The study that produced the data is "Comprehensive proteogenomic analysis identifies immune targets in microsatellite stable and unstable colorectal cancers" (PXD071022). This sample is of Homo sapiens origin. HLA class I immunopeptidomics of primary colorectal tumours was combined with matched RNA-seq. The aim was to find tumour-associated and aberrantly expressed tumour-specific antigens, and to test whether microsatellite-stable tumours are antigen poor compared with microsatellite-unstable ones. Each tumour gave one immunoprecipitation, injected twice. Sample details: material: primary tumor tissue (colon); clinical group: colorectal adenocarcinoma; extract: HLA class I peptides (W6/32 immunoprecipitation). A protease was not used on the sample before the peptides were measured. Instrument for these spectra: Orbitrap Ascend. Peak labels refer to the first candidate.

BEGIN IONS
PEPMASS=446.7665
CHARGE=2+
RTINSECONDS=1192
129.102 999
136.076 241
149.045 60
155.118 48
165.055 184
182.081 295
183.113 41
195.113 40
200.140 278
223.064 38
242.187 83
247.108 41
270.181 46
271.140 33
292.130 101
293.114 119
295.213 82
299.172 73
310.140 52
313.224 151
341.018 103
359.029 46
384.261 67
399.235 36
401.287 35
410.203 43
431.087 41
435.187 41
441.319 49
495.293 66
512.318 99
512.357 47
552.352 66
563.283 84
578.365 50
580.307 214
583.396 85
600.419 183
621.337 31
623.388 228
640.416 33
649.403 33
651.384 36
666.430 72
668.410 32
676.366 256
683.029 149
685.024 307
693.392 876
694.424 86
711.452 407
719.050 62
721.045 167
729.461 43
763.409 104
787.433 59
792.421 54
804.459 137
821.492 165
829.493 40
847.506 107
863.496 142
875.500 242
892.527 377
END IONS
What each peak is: 182.081 [y(1) +Y], 310.140 [y(2) +Q], 580.307 [y(5) +KAA], 693.392 [y(6) +I], 821.492 [y(7) +K], 200.140 [b(2) +AK], 313.224 [b(3) +I], 441.319 [b(4) +K], 512.357 [b(5) +A], 583.396 [b(6) +A], 711.452 [b(7) +Q], 292.130 [y(2)-18], 293.114 [y(2)-17], 435.187 [y(4)-17], 563.283 [y(5)-17], 676.366 [y(6)-17], 804.459 [y(7)-17], 183.113 [b(2)-17], 295.213 [b(3)-18], 694.424 [b(7)-17], 892.527 [prec], 242.187 [int. KI], 271.140 [int. AAQ], 384.261 [int. IKAA], 399.235 [int. KAAQ], 136.076 [imm. Y]
Peptide candidates:
- AKIKAAQY - 0.99
PTMs: none
Monoisotopic mass: 891.5178 Da
Precursor error: +0.7 ppm
Share of listed intensity explained: 51%
Bonds covered: 7 of 7
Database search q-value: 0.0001
Protein: Muscleblind-like protein 1 (MBNL1, Q9NR56)
Organism: Homo sapiens
Neutral mass: 891.518 Da
Residues the ladder does not order: none